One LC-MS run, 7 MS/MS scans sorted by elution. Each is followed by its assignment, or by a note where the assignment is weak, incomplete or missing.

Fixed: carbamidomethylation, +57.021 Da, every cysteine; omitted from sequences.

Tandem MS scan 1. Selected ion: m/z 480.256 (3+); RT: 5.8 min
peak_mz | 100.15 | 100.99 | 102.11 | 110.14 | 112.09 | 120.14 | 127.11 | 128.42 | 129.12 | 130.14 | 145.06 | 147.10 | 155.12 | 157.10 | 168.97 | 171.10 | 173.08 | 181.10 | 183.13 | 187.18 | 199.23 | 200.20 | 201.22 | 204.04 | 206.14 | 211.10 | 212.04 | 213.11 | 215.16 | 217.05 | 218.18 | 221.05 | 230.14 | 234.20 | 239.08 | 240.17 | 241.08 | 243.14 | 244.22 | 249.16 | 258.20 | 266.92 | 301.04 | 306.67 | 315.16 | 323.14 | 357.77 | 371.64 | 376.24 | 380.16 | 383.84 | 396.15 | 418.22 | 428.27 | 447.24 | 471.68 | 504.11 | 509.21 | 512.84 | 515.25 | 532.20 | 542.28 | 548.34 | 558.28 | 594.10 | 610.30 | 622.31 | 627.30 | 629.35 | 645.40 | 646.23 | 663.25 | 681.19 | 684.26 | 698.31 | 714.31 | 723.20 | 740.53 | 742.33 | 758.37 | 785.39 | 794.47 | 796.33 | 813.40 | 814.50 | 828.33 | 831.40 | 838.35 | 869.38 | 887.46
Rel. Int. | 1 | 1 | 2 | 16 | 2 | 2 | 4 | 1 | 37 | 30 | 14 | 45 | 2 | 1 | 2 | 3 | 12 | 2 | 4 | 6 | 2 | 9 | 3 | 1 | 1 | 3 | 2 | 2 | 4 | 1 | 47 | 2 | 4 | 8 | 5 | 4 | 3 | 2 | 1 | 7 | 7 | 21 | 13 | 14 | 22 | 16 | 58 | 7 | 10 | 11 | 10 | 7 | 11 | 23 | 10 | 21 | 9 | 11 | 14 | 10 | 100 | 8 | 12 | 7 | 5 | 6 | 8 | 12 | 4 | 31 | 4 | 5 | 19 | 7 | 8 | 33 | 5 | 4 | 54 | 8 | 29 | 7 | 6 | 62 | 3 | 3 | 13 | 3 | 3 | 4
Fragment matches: 110.14 [immonium H], 129.12 [y1-H2O], 145.06 [a2], 147.10 [y1], 173.08 [b2], 323.14 [y6++], 376.24 [y3], 380.16 [y7++], 447.24 [y4], 512.84 [y9++], 532.20 [b10++], 548.34 [y5], 627.30 [y6-H2O], 645.40 [y6], 646.23 [y6 iso1], 663.25 [b6-H2O], 681.19 [b6], 684.26 [y12++], 758.37 [y7], 794.47 [b7], 887.46 [y8]
Top hit: ATIEHELPTATQK
Estimated confidence: confident
Alternative assignments: none

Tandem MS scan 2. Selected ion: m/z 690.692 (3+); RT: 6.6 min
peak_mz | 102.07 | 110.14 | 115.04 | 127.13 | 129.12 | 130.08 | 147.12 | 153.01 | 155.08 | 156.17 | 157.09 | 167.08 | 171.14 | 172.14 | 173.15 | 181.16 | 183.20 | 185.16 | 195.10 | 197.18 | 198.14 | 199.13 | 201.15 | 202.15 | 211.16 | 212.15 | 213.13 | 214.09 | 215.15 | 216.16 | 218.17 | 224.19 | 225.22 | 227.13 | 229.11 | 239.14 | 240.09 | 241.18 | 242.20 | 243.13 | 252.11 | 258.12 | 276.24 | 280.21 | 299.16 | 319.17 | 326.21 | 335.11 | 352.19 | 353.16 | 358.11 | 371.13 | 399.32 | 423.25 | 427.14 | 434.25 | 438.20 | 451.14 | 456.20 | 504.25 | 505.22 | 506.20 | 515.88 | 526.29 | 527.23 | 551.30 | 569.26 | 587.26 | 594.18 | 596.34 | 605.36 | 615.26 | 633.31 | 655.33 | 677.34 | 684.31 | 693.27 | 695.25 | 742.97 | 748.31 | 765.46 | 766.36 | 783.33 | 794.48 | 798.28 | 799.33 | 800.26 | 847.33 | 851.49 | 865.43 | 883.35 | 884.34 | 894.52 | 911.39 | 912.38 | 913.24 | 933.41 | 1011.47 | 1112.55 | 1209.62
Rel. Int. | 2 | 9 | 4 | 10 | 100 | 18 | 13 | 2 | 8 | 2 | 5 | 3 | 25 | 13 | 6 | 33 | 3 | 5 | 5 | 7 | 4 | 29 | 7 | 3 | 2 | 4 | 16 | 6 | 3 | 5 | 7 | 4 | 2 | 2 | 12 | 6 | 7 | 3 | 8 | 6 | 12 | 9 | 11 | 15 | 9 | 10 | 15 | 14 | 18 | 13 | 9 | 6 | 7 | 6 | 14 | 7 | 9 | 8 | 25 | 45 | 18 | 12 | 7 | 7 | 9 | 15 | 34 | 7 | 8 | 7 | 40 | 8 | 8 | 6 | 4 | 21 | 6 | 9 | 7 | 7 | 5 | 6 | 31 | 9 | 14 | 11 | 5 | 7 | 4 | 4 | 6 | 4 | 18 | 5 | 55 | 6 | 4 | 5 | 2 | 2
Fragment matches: no assignments
Top hit: no reliable match

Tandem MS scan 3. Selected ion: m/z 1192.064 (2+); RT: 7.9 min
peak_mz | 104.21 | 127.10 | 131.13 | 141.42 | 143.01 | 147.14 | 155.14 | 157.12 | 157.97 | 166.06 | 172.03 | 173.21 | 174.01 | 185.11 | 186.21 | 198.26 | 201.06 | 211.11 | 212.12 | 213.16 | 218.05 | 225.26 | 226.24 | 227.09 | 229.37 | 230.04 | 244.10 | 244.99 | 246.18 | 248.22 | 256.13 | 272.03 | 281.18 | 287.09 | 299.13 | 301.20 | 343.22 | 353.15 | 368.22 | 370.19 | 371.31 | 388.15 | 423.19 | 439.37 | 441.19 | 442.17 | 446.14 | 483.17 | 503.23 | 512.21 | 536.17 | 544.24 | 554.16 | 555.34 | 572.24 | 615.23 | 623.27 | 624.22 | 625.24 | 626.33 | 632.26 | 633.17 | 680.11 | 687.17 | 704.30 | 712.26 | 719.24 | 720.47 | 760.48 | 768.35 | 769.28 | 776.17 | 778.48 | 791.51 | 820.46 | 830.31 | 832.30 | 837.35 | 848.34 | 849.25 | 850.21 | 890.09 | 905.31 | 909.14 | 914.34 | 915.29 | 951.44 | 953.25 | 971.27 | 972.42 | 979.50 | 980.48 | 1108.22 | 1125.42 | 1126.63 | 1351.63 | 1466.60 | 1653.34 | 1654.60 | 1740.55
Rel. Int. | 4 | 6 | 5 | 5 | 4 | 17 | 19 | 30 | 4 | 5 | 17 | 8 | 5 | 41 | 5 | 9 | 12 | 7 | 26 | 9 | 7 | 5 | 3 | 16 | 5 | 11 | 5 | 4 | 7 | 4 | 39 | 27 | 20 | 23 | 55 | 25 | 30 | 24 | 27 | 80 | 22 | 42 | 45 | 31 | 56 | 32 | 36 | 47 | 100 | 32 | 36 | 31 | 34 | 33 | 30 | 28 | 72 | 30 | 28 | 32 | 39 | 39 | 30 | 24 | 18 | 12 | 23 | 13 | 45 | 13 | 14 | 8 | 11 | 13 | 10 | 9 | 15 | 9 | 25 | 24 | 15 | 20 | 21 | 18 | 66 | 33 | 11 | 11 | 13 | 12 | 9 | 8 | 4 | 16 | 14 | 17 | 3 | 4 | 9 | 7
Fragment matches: 104.21 [immonium M], 147.14 [y1], 157.12 [a2], 185.11 [b2], 201.06 [y2-NH3], 218.05 [y2], 256.13 [b3], 343.22 [b4], 446.14 [y4], 483.17 [b6-H2O], 503.23 [y5], 544.24 [a7], 554.16 [b7-H2O], 572.24 [b7], 615.23 [y6-NH3 or a8], 632.26 [y6], 712.26 [b9-H2O], 760.48 [y8], 914.34 [y10], 915.29 [y10 iso1], 1125.42 [y13]
Top hit: ALASGTAASSTDPGAPGGPGGAEGPMAK
Estimated confidence: confident
Alternative assignments: none

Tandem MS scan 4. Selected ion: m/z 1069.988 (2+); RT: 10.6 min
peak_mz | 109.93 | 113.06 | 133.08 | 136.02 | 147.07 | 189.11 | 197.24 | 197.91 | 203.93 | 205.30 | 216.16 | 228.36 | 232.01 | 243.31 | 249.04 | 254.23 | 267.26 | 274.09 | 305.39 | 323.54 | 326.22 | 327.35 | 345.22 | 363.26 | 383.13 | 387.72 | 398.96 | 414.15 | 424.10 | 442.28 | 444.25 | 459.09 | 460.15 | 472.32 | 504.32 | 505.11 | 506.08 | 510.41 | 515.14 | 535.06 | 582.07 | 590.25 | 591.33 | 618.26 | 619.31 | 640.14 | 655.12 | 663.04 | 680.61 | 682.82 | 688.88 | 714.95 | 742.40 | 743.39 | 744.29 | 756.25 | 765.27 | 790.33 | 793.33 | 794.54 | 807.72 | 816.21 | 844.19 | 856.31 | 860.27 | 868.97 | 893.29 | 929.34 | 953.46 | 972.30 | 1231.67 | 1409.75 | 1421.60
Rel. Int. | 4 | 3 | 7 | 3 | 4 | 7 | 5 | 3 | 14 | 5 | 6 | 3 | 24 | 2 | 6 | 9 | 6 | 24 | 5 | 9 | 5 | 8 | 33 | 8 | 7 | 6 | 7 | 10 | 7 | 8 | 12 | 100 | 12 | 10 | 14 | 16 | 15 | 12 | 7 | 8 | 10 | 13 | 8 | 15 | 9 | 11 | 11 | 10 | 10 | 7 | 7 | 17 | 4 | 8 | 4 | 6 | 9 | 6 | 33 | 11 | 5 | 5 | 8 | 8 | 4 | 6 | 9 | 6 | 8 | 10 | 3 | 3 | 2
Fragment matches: 133.08 [a1], 147.07 [y1], 203.93 [a2], 232.01 [b2], 345.22 [b3], 442.28 [y5-NH3], 459.09 [y5], 460.15 [y5 iso1], 505.11 [b4], 590.25 [a5], 618.26 [b5], 793.33 [y8]
Top hit: CALCLINM[+15.9949]GTPVSSCPGGTK
Estimated confidence: probable
Alternative assignments: none

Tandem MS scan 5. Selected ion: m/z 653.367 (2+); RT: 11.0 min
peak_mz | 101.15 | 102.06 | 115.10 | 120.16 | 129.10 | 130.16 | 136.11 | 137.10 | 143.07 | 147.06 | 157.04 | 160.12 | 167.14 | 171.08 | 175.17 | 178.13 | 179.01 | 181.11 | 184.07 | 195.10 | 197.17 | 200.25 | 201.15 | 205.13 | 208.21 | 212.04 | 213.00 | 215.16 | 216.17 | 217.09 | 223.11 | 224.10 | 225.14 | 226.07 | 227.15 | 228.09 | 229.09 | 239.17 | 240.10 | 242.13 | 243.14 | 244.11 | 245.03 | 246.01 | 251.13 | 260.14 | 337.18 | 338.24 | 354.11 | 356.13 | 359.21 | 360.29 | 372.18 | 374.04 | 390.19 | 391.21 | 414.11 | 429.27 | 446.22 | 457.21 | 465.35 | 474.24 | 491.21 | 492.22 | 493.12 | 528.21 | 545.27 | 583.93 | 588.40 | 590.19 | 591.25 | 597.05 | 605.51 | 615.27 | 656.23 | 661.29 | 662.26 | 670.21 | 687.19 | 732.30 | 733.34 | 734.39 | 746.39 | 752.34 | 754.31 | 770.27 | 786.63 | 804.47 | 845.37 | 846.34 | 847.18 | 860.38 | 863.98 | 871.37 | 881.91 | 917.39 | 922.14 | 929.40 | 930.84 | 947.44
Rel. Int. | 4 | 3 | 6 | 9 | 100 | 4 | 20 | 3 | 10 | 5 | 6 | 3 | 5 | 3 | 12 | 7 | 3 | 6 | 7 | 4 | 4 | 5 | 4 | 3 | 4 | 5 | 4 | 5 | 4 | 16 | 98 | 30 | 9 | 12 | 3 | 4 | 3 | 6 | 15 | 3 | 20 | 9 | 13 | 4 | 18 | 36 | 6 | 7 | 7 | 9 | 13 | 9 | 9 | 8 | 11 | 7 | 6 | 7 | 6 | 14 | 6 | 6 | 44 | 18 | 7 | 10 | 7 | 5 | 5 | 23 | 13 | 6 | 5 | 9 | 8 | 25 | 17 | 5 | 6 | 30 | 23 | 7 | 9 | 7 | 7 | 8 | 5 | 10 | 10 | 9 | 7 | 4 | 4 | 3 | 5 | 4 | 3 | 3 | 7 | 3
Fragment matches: 101.15 [a1], 243.14 [b2-NH3 or y2-NH3], 260.14 [y2 or b2], 359.21 [y3], 372.18 [b3-NH3], 429.27 [y4-NH3], 446.22 [y4], 615.27 [b5], 746.39 [b6], 804.47 [y7], 860.38 [b7], 929.40 [b8-H2O], 947.44 [b8]
Top hit: KMELLMNSVKI
Estimated confidence: probable
Alternative assignments: none

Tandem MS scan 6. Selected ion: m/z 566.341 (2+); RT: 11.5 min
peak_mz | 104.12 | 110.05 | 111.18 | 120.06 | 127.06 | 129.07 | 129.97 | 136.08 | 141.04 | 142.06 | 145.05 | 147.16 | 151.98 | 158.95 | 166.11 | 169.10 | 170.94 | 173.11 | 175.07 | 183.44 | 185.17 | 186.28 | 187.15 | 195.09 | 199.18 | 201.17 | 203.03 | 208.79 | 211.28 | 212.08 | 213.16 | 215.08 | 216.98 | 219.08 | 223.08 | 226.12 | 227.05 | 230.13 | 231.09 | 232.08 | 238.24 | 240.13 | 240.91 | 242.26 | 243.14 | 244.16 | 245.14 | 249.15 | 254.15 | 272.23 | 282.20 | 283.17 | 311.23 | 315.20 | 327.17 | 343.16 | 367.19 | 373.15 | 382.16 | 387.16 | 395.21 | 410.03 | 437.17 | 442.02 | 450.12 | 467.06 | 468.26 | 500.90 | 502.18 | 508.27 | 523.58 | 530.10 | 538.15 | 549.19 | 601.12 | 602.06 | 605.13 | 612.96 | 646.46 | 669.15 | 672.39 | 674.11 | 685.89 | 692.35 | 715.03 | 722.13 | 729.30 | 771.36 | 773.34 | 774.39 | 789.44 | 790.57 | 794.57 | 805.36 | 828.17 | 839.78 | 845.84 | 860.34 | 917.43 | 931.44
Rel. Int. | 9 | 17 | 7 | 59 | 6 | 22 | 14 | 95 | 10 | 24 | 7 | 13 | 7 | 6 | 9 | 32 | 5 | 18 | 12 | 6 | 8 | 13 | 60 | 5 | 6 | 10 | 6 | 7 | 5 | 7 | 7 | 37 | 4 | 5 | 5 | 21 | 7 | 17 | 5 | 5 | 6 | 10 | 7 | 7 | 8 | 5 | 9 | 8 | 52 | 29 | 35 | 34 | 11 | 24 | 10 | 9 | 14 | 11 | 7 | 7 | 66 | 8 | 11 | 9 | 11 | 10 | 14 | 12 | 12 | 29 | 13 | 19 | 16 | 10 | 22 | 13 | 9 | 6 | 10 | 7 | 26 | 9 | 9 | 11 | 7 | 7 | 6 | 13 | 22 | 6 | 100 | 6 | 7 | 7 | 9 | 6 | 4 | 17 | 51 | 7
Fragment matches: 120.06 [immonium F], 129.07 [y1-H2O], 147.16 [y1], 187.15 [a2], 215.08 [b2], 230.13 [y2-H2O], 254.15 [b3-H2O], 272.23 [b3], 311.23 [y5++], 315.20 [a4], 343.16 [b4], 395.21 [y3], 508.27 [y4], 692.35 [y6], 789.44 [y7], 790.57 [y7 iso1], 860.34 [y8], 917.43 [y9]
Top hit: ITGAPAIIFTK
Estimated confidence: confident
Alternative assignments: none

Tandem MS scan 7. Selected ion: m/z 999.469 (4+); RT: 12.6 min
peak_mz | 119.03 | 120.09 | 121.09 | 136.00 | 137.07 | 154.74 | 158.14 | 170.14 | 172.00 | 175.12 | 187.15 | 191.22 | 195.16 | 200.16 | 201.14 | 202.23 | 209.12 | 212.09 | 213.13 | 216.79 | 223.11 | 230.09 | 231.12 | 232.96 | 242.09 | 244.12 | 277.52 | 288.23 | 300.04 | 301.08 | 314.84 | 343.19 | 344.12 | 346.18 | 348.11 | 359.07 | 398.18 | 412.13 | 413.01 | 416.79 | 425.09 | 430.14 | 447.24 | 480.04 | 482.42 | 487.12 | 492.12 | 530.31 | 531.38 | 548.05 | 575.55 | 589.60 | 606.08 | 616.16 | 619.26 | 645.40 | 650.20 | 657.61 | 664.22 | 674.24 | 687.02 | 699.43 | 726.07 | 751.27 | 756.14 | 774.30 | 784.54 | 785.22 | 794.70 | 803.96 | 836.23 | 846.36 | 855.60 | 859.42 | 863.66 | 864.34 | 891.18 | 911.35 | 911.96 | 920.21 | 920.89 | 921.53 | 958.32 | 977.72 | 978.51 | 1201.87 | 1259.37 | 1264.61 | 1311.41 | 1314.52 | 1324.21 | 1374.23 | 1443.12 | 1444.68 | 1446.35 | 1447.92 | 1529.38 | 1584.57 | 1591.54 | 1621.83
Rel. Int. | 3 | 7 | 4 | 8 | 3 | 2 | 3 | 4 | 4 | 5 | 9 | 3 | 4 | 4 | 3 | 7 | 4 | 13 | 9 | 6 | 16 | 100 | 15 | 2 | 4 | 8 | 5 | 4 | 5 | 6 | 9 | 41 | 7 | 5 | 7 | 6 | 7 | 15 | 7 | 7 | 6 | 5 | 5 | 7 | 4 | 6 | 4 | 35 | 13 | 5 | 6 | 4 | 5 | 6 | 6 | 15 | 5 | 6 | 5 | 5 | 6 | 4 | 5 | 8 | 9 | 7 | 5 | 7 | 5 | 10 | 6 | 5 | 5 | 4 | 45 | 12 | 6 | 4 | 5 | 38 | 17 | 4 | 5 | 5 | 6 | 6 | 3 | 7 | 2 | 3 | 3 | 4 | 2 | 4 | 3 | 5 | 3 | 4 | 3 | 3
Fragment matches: 120.09 [immonium F], 136.00 [immonium Y], 158.14 [y1-NH3], 175.12 [y1], 212.09 [b2-H2O], 230.09 [b2], 288.23 [y2], 343.19 [b3], 530.31 [y4], 531.38 [y4 iso1], 645.40 [y5], 863.66 [y15++], 920.21 [y16++], 921.53 [b8], 1444.68 [y26++]
Top hit: DNIVSYNDEGGGEEDTQAFDIGTLRNPEAIEDNKLR
Estimated confidence: probable
Alternative assignments: none

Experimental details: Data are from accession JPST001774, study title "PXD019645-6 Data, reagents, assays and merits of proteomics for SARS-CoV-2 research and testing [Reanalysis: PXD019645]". The data also support Vero E6 genome annotation and spectral libraries for DIA and PRM assays of viral proteins. Digestion of the proteins employed trypsin. The instrument in this experiment was Orbitrap Fusion Lumos. MS2 resolution: low (0.5 m/z tolerance).